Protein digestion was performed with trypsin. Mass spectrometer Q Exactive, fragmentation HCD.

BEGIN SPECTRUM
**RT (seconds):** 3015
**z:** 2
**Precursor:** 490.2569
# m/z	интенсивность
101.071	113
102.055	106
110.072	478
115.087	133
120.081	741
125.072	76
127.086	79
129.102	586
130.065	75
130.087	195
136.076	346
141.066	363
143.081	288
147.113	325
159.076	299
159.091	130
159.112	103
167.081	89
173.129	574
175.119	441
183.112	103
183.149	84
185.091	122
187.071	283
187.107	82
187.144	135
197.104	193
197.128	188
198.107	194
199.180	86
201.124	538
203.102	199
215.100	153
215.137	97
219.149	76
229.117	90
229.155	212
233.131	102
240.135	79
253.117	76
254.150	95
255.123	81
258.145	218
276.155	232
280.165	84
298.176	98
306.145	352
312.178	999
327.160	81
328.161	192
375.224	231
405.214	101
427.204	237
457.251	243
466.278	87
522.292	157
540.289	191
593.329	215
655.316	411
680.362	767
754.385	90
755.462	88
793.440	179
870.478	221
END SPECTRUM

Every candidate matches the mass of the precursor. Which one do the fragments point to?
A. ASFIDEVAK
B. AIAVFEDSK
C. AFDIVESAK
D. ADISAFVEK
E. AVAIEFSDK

Answer: D, ADISAFVEK. The matched b and y ions number 3 for A, 1 for B, 1 for C, 8 for D and 1 for E.

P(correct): 99%
Peak annotations: y6 = 680.362, Imm-F = 120.081, y1-H2O = 129.102, internal-SAF = 306.145, y1 = 147.113, a2 = 159.076, b2 = 187.071, y2 = 276.155, y3 = 375.224, y2-H2O = 258.145, y5 = 593.329, y1-NH3 = 130.087, y7 = 793.440, y4 = 522.292, Imm-E = 102.055, internal-SAFV = 405.214